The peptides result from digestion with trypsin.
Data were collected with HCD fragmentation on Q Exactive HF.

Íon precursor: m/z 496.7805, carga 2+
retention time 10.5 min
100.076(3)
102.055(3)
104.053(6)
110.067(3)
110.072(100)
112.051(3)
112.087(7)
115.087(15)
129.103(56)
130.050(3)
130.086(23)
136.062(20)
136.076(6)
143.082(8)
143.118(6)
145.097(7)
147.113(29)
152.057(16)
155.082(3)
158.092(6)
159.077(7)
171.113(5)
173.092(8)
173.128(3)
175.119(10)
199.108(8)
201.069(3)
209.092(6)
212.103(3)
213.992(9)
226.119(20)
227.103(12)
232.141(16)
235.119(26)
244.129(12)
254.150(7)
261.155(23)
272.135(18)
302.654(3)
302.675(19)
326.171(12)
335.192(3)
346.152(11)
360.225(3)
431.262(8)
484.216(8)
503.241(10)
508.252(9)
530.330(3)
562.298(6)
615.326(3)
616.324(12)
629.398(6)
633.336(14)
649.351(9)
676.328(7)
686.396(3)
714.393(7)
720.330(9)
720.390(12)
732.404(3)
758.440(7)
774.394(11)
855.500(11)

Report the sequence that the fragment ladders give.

Neutral precursor mass: 991.546 Da, from m/z 496.7805 at charge 2+.

The y ions, taken from the C-terminus, build up from water plus a proton (19.018):
y1 147.113: +128.095 = K
y2 261.155: +114.042 = N
y3 360.225: +99.070 = V
y4 431.262: +71.037 = A
y5 530.330: +99.068 = V
y6 629.398: +99.068 = V
y7 758.440: +129.042 = E
y8 855.500: +97.060 = P
From the final y ion to the full peptide (MH+): 137.05 = H

b series from the N-terminal end, starting value H+ (1.007):
b2 235.119: +234.112 = possibly A + Y, or F + S, or H + P (order not shown)
b 562.298: +327.179 = residues not identified by this step
b 633.336: +71.038 = A
b 732.404: +99.068 = V
MH+ less water exceeds the last b ion by 242.14, corresponding to possibly E + L/I, or K + N (order not shown)

HPEVVAVNK is the matched peptide, and its calculated mass is 991.545 Da.

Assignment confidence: near certain
Ion assignments:
  102.06 imm. E
  110.07 imm. H
  129.10 y1-H2O
  130.09 y1-NH3
  143.12 internal VA-CO
  147.11 y1
  171.11 internal VA
  199.11 internal PE-CO
  209.09 internal PE-H2O
  227.10 internal PE
  235.12 b2
  244.13 y2-NH3
  261.16 y2
  326.17 internal PEV
  346.15 b3-H2O
  360.23 y3
  431.26 y4
  530.33 y5
  562.30 b5
  615.33 b6-H2O
  629.40 y6
  633.34 b6
  714.39 b7-H2O
  732.40 b7
  758.44 y7
  855.50 y8